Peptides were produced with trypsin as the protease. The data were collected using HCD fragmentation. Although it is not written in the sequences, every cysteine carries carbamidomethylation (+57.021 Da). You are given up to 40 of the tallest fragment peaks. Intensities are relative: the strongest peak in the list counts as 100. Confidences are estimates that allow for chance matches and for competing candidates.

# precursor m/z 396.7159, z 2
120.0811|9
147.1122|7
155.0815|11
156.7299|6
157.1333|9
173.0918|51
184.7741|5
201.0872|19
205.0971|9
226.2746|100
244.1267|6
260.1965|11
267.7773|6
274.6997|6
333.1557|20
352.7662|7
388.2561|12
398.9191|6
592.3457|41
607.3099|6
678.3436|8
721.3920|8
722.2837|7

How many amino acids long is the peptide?
7 residues.

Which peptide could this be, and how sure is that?
AEGFQLK
Confidence in the match: high, 98%

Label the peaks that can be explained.
120.08,immonium F
147.11,y1
173.09,a2
201.09,b2
205.10,internal-GF
260.20,y2
333.16,internal-GFQ
388.26,y3
592.35,y5
721.39,y6

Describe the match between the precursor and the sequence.
Calc. m/z 396.7162, error -0.6 ppm.